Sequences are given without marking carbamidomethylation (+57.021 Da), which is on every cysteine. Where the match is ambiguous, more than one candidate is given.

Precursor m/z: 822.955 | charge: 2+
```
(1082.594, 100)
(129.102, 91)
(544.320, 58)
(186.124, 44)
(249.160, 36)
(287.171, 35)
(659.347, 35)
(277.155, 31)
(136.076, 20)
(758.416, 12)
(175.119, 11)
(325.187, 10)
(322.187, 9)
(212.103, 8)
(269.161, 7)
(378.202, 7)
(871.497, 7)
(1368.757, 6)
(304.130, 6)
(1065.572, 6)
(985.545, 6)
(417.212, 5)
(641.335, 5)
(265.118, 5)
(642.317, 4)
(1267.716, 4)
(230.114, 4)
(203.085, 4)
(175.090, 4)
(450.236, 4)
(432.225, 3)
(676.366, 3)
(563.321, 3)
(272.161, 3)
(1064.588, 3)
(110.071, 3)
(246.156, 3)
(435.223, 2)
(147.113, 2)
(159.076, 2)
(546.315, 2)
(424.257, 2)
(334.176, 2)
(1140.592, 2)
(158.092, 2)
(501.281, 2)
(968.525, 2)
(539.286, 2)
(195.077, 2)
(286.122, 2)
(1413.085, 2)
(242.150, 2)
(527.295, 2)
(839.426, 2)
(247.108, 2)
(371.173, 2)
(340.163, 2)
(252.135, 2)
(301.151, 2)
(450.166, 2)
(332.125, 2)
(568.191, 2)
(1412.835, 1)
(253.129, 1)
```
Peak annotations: 175.119 is y1, 246.156 is y2, 544.320 is y5, 659.347 is y6, 758.416 is y7, 871.497 is y8, 985.545 is y9, 1082.594 is y10, 1267.716 is y12, 1368.757 is y13, 277.155 is b2, 378.202 is b3, 435.223 is b4, 563.321 is b5, 158.092 is y1-NH3, 527.295 is y5-NH3, 642.317 is y6-NH3, 968.525 is y9-NH3, 1065.572 is y10-NH3, 676.366 is y13-NH3²⁺, 417.212 is b4-H2O, 249.160 is a2, 159.076 is internal-TG, 186.124 is internal-GK, 212.103 is internal-PN, 242.150 is internal-LQ, 247.108 is internal-YT-H2O, 265.118 is internal-YT, 269.161 is internal-TGK-H2O, 287.171 is internal-TGK, 325.187 is internal-PNL, 424.257 is internal-PNLV, 450.236 is internal-YTGK, 539.286 is internal-PNLVN[Deamidated], 136.076 is Imm-Y
Peptide candidates:
#1 LYTGKPNLVN[Deamidated]GLQAR 0.99
Mods: deamidation on N10; Monoisotopic mass: 1643.8995 Da; Intensity explained: 74%; Protein match: Ergosterol biosynthetic protein 28 homolog (ERG28, Q9UKR5)

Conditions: The sample originates from Homo sapiens. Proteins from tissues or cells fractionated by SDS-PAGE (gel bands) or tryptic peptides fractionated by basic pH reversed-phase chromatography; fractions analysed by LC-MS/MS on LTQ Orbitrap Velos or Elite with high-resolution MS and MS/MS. Conditions of this sample: clinical group: histologically normal; time: adult; material: liver; extract: basic reversed-phase peptide fractionation; method: basic reversed-phase fractionation, LTQ Orbitrap Elite; fraction: 23. Digestion of the proteins employed trypsin. Fragmented using HCD.